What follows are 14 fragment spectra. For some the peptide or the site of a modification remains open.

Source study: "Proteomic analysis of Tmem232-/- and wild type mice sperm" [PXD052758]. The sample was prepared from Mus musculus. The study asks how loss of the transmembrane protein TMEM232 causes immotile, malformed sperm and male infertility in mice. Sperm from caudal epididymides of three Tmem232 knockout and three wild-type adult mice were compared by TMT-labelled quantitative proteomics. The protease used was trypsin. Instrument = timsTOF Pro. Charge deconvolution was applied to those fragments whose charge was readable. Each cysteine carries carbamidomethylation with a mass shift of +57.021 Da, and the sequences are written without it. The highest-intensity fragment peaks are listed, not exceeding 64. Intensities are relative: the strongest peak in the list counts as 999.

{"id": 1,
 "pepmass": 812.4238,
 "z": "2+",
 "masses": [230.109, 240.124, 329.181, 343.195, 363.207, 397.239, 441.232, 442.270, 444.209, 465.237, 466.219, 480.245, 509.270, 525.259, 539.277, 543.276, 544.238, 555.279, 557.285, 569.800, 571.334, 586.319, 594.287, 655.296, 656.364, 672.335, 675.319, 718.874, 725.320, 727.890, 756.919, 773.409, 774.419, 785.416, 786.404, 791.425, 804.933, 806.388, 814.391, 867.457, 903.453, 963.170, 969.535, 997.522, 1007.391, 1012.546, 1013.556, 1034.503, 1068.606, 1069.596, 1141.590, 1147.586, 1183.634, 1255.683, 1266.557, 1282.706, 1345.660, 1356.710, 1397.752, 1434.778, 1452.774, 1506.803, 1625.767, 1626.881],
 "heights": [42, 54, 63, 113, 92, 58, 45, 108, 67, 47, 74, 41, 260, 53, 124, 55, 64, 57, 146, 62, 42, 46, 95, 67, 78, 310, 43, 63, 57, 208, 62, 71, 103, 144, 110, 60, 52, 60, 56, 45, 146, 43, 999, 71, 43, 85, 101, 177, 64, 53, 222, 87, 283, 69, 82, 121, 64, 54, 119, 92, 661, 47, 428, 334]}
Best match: GNPTLENLLYFSQK
Estimated probability: 0.90
Runners-up: none close
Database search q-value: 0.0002
Neutral mass: 1622.833 Da
Order not fixed by the main ion series: G1-N2, P3-L5, N7-L8, F11-K14
What each peak is:
- 441.232: int PTLE
- 509.270: y4
- 555.279: int PTLEN
- 594.287: b6-H2O
- 672.335: y5
- 785.416: y6
- 1012.546: y8
- 1013.556: y8 isotope
- 1141.590: y9
- 1452.774: y12

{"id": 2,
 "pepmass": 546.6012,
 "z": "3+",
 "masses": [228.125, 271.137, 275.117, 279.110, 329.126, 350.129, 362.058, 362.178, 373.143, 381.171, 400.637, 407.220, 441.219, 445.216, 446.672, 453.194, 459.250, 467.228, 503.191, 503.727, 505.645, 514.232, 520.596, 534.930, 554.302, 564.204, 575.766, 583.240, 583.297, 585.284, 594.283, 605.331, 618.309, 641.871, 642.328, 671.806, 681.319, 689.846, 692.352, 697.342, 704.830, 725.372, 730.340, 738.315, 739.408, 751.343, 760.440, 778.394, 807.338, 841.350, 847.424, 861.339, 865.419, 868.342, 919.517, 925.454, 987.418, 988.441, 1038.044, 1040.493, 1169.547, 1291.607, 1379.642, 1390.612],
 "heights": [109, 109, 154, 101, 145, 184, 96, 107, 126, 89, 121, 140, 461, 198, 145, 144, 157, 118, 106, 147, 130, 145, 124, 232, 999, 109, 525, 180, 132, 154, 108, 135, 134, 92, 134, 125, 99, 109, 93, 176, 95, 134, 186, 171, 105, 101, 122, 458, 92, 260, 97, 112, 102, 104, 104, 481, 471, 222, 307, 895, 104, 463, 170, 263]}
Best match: ELNLQDFSHLEHR
Estimated probability: 0.90
Runners-up: none close
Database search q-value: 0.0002
Neutral mass: 1636.782 Da
Order not fixed by the main ion series: E1-Q5, S8-H9, E11-R13
What each peak is:
- 441.219: y3
- 554.302: y4
- 575.766: y9-H2O^2+
- 778.394: y6
- 925.454: y7
- 1040.493: y8

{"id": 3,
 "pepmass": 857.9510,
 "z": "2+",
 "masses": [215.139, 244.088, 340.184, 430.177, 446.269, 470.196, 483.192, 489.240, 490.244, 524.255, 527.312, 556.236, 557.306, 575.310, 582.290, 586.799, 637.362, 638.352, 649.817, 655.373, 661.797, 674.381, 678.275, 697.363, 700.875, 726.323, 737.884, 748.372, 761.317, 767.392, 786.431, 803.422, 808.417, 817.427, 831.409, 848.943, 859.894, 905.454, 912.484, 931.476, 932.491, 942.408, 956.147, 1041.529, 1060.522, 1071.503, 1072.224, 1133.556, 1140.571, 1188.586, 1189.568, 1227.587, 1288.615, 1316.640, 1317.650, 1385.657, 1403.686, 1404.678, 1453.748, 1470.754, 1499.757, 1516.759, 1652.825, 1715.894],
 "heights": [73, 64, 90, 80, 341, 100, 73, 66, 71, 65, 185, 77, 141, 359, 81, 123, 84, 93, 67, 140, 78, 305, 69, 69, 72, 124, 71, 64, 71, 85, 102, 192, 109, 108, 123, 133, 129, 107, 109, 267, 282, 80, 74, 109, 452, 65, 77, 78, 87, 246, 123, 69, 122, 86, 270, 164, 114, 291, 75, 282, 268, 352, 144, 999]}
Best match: VVLSQQEQEVESALR
Estimated probability: 0.99
Runners-up: none close
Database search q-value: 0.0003
Neutral mass: 1713.887 Da
Order not fixed by the main ion series: S12-R15
What each peak is:
- 446.269: y4
- 527.312: b5
- 557.306: y5-H2O
- 575.310: y5
- 637.362: b6-H2O
- 638.352: b6-NH3
- 649.817: y11-H2O^2+
- 655.373: b6
- 674.381: y6
- 767.392: b7-NH3
- 803.422: y7
- 808.417: y14^2+
- 848.943: p-H2O^2+
- 912.484: b8
- 931.476: y8
- 1041.529: b9
- 1060.522: y9
- 1140.571: b10
- 1188.586: y10
- 1316.640: y11
- 1385.657: y12-H2O
- 1403.686: y12
- 1499.757: y13-NH3
- 1516.759: y13

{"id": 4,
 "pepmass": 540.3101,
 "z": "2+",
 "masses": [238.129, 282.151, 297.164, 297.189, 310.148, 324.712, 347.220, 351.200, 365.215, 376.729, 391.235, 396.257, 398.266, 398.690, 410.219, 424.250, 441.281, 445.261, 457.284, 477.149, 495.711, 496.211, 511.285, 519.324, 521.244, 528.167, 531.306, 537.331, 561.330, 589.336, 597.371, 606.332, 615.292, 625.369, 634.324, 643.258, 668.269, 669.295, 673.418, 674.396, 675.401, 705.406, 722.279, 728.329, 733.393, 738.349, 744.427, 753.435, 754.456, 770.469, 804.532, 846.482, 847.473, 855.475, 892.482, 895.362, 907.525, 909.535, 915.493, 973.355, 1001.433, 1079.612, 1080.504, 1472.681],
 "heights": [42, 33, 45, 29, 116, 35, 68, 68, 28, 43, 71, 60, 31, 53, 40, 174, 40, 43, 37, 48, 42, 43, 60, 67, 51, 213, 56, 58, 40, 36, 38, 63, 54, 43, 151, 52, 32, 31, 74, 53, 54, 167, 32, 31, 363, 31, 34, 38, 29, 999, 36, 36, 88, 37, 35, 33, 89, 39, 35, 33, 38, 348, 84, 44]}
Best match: TAHPNLVLSK
Estimated probability: 0.99
Runners-up: none close
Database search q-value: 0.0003
Neutral mass: 1078.606 Da
Order not fixed by the main ion series: T1-A2, S9-K10
What each peak is:
- 282.151: a3
- 310.148: b3
- 376.729: y7-H2O^2+
- 424.250: int PNLV
- 445.261: y8-H2O^2+
- 521.244: b5
- 531.306: p-H2O^2+
- 537.331: int PNLVL
- 606.332: a6
- 634.324: b6
- 673.418: y6
- 733.393: b7
- 753.435: y7-NH3
- 770.469: y7
- 846.482: b8
- 907.525: y8
- 915.493: b9-H2O
- 1079.612: p

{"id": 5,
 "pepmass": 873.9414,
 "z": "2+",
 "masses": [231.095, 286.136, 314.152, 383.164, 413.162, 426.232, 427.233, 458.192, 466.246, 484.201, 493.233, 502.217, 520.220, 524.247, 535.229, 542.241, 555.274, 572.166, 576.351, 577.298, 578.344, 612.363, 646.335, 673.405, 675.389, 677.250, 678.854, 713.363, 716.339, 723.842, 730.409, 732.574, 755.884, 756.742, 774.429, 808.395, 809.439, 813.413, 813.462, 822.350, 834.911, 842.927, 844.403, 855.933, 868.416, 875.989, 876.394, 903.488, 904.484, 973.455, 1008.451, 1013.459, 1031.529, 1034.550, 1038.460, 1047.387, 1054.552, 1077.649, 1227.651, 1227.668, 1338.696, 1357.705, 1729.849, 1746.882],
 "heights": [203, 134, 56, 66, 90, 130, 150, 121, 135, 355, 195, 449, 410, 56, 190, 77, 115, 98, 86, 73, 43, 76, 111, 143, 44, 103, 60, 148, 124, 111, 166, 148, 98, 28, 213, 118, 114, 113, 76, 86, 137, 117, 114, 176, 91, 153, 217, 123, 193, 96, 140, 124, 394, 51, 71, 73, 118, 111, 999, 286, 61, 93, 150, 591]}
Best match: TTTSEPVQETPSQITK
Estimated probability: 0.90
Runners-up: none close
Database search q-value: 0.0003
Neutral mass: 1745.868 Da
Order not fixed by the main ion series: T1-S4, P6-V7, T10-K16
What each peak is:
- 286.136: b3-H2O
- 426.232: int PSQI
- 502.217: b5-H2O
- 520.220: b5
- 555.274: int PVQET
- 678.854: y12^2+
- 713.363: y13-H2O^2+
- 716.339: b7
- 774.429: y7
- 844.403: b8
- 903.488: y8
- 973.455: b9
- 1031.529: y9
- 1227.651: y11
- 1338.696: y12-H2O

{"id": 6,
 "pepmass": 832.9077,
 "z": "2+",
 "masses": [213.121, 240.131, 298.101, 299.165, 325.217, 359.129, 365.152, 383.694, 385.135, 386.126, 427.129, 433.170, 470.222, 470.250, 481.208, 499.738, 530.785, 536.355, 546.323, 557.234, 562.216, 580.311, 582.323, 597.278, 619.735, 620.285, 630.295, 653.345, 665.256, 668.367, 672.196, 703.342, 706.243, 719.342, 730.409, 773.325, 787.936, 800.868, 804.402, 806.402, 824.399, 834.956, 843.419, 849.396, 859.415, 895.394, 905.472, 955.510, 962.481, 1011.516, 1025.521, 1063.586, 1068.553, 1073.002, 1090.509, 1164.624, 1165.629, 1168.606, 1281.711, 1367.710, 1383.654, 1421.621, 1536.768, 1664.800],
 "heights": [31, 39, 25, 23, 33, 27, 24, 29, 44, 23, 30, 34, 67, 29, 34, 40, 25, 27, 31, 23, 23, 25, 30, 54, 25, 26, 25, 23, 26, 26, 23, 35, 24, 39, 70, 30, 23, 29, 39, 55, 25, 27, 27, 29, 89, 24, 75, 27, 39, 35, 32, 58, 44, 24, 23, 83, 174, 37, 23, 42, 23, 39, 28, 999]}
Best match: HCSLVYVPEEIYR
Estimated probability: 0.90
Runners-up: none close
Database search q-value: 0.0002
Neutral mass: 1663.801 Da
Order not fixed by the main ion series: H1-C2, L4-V5, P8-E9, E10-R13
What each peak is:
- 298.101: b2
- 385.135: b3
- 580.311: y4
- 597.278: b5
- 806.402: y6
- 824.399: p-NH3^2+
- 859.415: b7
- 905.472: y7
- 1068.553: y8
- 1367.710: y11

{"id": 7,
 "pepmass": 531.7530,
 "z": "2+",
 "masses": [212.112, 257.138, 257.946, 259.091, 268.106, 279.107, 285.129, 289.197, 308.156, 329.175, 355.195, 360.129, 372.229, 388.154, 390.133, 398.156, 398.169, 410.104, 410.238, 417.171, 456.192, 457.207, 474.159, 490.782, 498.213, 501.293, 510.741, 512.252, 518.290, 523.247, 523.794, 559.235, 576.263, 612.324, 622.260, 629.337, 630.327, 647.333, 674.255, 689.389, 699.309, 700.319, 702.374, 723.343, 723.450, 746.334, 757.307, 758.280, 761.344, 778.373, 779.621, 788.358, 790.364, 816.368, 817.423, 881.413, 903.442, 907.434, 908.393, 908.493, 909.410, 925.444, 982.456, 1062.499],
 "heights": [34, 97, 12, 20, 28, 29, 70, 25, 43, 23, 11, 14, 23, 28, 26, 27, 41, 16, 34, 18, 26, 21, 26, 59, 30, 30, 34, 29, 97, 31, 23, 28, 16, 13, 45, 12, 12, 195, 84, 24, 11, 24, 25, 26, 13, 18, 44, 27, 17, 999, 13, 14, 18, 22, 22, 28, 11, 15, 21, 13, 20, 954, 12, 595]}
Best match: HFMEETLR
Estimated probability: 0.99
Runners-up: none close
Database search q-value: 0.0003
Neutral mass: 1061.491 Da
Order not fixed by the main ion series: L7-R8
What each peak is:
- 257.138: a2
- 259.091: int EE
- 285.129: b2
- 388.154: b6^2+
- 390.133: int MEE
- 398.169: b3-H2O
- 518.290: y4
- 523.247: p-NH3^2+
- 647.333: y5
- 674.255: b5
- 761.344: y6-NH3
- 778.373: y6
- 907.434: y7-H2O
- 925.444: y7
- 1062.499: p

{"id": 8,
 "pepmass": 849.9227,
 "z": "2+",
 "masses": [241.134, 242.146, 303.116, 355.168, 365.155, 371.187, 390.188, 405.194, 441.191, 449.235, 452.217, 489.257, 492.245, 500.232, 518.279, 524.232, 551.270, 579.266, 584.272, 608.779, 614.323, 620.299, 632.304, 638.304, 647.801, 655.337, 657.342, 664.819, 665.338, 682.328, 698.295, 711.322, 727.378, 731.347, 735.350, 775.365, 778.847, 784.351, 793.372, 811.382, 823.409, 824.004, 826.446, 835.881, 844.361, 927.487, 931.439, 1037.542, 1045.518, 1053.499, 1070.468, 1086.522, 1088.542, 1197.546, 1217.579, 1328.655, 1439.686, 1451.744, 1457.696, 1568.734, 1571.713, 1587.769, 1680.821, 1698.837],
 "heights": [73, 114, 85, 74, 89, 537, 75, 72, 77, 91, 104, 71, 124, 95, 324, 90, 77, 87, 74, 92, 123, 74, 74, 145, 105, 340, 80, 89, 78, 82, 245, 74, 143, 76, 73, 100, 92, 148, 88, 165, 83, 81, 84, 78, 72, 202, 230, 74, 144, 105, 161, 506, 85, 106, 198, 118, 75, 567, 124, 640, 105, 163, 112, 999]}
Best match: IQELECTVAHLEEK
Estimated probability: 0.99
Runners-up: none close
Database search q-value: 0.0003
Neutral mass: 1697.831 Da
Order not fixed by the main ion series: L4-E5, C6-A9, E12-K14
What each peak is:
- 242.146: b2
- 371.187: b3
- 405.194: y3
- 500.232: int QELE
- 518.279: y4
- 638.304: y5-NH3
- 655.337: y5
- 664.819: y11^2+
- 793.372: y13^2+
- 1086.522: y9
- 1197.546: y10-H2O
- 1328.655: y11
- 1439.686: y12-H2O
- 1457.696: y12
- 1568.734: y13-NH3

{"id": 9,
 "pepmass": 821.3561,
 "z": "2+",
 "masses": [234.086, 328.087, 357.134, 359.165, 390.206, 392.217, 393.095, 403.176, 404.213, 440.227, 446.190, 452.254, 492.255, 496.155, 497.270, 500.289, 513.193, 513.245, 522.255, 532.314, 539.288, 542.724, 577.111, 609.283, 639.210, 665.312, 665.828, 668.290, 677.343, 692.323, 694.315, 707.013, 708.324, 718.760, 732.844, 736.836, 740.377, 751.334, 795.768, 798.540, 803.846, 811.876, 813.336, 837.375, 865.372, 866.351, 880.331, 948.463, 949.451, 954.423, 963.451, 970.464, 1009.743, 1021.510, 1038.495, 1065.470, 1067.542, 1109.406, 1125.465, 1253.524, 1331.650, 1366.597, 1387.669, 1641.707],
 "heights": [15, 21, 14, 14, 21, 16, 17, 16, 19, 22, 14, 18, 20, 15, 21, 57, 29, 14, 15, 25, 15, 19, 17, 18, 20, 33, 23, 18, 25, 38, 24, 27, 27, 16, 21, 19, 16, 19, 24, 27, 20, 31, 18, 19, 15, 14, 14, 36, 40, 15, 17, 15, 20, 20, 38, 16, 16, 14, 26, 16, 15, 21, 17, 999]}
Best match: RYCAGEENWVDSR
Estimated probability: 0.60
Runners-up: none close
Neutral mass: 1640.698 Da
What each peak is:
- 359.165: y3-H2O
- 866.351: b7
- 1641.707: p

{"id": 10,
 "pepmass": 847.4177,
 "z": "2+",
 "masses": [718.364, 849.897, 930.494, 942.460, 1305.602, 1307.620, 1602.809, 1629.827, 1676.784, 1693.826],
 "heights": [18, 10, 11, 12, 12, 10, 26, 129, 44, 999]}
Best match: M[+15.9949]LKDEMNKEIEAAR
Estimated probability: 0.55
Runners-up: none close
Neutral mass: 1692.821 Da
What each peak is:
- 930.494: y8
- 1305.602: y11
- 1693.826: p

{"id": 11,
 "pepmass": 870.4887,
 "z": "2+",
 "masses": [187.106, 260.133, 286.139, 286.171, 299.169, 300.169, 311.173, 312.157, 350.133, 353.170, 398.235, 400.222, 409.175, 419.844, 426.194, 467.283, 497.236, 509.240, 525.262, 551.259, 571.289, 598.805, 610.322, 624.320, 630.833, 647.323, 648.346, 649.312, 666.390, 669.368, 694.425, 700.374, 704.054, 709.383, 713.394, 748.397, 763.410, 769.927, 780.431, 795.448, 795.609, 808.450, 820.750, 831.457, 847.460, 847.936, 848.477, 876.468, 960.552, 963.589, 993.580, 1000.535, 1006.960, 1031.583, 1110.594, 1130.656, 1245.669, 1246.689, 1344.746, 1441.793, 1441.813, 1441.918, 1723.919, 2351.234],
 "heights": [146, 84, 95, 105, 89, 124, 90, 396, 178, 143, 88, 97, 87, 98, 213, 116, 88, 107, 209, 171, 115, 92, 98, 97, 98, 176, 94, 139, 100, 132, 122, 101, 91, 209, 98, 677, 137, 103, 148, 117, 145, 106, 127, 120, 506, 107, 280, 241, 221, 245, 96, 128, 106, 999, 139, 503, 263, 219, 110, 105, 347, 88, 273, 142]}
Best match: ALNPVDVALVTWQSVK
Estimated probability: 0.99
Runners-up: none close
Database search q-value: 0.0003
Neutral mass: 1738.963 Da
Order not fixed by the main ion series: A1-N3, T11-K16
What each peak is:
- 187.106: int SV
- 286.139: int DVA
- 299.169: b3
- 426.194: int NPVD
- 610.322: b6
- 709.383: b7
- 748.397: y6
- 763.410: b8-NH3
- 769.927: y14-NH3^2+
- 780.431: b8
- 847.460: y7
- 876.468: b9-NH3
- 960.552: y8
- 1031.583: y9
- 1130.656: y10
- 1245.669: y11
- 1344.746: y12
- 1441.813: y13

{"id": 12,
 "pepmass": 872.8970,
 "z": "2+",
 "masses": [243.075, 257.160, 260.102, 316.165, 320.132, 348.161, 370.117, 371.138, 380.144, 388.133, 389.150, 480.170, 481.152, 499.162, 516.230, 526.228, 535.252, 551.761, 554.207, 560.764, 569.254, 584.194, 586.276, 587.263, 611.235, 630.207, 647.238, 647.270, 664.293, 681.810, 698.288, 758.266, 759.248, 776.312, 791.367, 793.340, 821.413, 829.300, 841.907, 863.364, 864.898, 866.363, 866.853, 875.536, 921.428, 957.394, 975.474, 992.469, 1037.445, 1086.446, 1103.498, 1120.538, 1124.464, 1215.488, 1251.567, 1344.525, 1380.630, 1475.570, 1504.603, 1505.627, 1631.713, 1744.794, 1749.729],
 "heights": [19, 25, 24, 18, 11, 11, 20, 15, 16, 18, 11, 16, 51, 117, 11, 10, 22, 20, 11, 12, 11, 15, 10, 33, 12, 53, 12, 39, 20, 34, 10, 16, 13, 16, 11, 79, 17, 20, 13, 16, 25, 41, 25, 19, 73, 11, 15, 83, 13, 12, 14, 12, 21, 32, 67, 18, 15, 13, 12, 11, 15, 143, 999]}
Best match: LKEYSSMDGSWQEGK
Estimated probability: 0.90
Runners-up: none close
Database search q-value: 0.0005
Neutral mass: 1743.779 Da
Order not fixed by the main ion series: K2-S5, M7-D8, G9-K15
What each peak is:
- 698.288: b12-NH3^2+
- 791.367: y7
- 1037.445: y9
- 1124.464: y10
- 1631.713: y14
- 1744.794: p

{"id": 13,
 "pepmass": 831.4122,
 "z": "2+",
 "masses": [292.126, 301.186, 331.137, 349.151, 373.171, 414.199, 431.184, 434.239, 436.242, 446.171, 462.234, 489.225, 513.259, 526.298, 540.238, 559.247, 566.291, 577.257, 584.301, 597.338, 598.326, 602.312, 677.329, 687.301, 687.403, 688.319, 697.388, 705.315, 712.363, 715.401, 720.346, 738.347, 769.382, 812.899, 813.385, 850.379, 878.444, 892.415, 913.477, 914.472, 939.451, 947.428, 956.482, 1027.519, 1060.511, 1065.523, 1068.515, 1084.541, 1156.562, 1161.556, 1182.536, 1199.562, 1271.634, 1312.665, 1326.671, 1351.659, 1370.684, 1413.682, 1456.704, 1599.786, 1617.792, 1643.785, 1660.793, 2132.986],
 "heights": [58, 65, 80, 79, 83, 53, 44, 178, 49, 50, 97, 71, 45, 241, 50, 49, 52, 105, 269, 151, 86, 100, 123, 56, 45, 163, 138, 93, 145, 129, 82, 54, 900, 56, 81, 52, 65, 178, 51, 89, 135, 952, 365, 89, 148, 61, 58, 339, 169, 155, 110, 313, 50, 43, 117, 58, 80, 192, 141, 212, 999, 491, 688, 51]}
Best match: IATSQTIPEECSGIR
Estimated probability: 0.90
Runners-up: none close
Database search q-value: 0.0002
Neutral mass: 1660.810 Da
Order not fixed by the main ion series: I1-Q5, E9-R15
What each peak is:
- 584.301: b6-H2O
- 602.312: b6
- 687.403: a7
- 697.388: b7-H2O
- 715.401: b7
- 850.379: y7
- 947.428: y8
- 1060.511: y9
- 1161.556: y10

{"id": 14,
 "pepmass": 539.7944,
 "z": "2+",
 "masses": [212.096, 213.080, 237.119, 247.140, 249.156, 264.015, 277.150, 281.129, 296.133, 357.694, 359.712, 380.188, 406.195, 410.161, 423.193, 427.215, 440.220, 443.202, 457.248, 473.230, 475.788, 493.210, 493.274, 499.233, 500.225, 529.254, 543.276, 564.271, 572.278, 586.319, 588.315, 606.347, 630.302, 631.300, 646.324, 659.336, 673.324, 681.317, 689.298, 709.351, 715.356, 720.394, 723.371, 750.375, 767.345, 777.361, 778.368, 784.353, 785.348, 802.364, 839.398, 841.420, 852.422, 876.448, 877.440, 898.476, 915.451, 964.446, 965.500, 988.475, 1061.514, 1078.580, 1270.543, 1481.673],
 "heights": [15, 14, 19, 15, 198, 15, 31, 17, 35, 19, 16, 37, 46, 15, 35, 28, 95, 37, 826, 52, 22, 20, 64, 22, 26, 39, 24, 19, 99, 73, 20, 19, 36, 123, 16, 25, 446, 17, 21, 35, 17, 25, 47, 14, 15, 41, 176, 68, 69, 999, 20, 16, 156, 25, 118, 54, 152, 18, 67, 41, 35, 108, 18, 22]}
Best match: LIEHINPDK
Estimated probability: 0.90
Runners-up: none close
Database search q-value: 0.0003
Neutral mass: 1077.574 Da
Order not fixed by the main ion series: P7-K9
What each peak is:
- 237.119: y4^2+
- 247.140: b4^2+
- 473.230: y4
- 493.274: b4
- 586.319: y5
- 606.347: b5
- 720.394: b6
- 723.371: y6
- 852.422: y7
- 915.451: b8-NH3
- 965.500: y8
- 1078.580: p